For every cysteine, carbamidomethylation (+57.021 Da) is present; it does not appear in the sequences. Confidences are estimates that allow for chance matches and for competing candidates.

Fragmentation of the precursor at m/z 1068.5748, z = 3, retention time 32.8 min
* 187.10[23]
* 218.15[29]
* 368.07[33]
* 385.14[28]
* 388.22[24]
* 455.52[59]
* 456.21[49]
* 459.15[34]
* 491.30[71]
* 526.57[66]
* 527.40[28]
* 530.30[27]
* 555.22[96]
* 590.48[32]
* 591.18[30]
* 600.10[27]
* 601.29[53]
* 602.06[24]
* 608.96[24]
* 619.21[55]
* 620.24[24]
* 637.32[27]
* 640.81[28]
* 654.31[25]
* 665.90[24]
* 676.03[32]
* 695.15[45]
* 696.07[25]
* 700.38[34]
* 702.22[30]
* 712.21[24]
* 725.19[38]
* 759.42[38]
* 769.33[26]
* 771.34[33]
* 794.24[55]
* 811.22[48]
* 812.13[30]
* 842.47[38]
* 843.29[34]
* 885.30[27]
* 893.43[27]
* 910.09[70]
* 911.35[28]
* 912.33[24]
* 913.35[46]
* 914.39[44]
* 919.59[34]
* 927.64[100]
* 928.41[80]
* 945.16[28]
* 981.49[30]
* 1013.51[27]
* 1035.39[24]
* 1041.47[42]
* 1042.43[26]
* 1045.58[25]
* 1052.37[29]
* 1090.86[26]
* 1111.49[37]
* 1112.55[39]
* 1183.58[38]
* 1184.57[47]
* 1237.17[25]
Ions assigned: y2 = 218.15 | b3 = 385.14 | y4 = 388.22 | y5 = 459.15 | y6 = 530.30 | y7 = 601.29 | y8 = 700.38 | b6 = 712.21 | y9 = 771.34 | b7 = 811.22 | b7 13C = 812.13 | y10 = 842.47 | b8-NH3 = 893.43 | y11 = 913.35 | y21²⁺ = 927.64 | b9 = 981.49 | b10-NH3 = 1035.39 | y12 = 1041.47 | y12 13C = 1042.43 | b10 = 1052.37 | y13 = 1112.55 | y14 = 1183.58
Top hit: QQQQQAVVAAGAGLPLSTNSAAAQAAAVAAAAVAK (high)
Modifications: none
Molecular formula: C136H231N43O46
Precursor mass error: -1.0 ppm
Explained intensity: 33%
Bonds covered: 18 of 34
Species: Drosophila melanogaster
Neutral mass: 3202.703 Da

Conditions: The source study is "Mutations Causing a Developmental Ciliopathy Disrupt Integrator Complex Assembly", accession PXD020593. The study covers Drosophila melanogaster and Homo sapiens. Sample conditions: strain: S2. The protein sample was treated with trypsin for digestion. Source instrument: Orbitrap Fusion. Fragment m/z values are accurate only to about 0.5.